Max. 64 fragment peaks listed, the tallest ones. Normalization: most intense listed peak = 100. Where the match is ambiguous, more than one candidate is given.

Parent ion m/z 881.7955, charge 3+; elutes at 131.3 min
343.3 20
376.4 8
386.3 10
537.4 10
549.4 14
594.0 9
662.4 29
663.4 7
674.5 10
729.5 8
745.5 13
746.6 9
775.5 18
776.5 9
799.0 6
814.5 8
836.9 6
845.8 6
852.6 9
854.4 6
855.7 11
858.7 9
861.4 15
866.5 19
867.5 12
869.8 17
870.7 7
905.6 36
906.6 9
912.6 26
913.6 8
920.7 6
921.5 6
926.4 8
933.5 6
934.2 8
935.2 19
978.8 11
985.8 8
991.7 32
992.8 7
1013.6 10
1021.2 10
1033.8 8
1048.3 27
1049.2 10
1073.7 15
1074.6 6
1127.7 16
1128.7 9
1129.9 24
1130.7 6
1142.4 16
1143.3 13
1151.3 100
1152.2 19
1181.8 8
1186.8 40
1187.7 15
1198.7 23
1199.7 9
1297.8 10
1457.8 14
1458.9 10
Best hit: [TMT6plex]-IPYAAC[Carbamidomethyl]PAIC[Carbamidomethyl]VANTHLLYNPR
Confidence in the match: near certain
Chemical formula: C116[13C]4H188N31[15N]O31S2
Precursor mass error: -0.7 ppm
Matched intensity: 71%
Cleavages seen: 16 of 20
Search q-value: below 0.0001
From protein: Protein angel homolog 2 (ANGEL2, Q5VTE6)
Position in protein: 296-316
Protein's organism: Homo sapiens
Precursor neutral mass: 2642.365 Da
Residues whose order the peaks leave open: P2-Y3, P7-A8, N19-R21
Marked peaks:
1151.3  y20^2+
1186.8  b19^2+ or b9
905.6  b6
991.7  b16^2+
662.4  y5
1048.3  b17^2+
912.6  y7
1129.9  b18^2+
1198.7  y10
343.3  b1
935.2  b15^2+
866.5  b14^2+
775.5  y6
1127.7  y9
1073.7  b8
1457.8  y12
549.4  y4
745.5  b5
1013.6  y8
537.4  b8^2+
1297.8  y11
386.3  y3
1021.2  y18^2+
674.5  b4
1458.9  y12 M+1
1199.7  y10 M+1
1128.7  y9 M+1
776.5  y6 M+1
594.0  b9^2+
906.6  b6 M+1
913.6  y7 M+1
985.8  y17^2+
1181.8  y10-17
729.5  y12^2+
663.4  y5 M+1
1074.6  b8 M+1

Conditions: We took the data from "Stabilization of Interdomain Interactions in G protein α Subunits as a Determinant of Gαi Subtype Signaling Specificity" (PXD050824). Sample from Homo sapiens. Protein digestion was performed with trypsin. The instrument was Orbitrap Fusion, and the fragmentation method was CID. Low-resolution MS/MS; allow 0.5 m/z on fragment masses.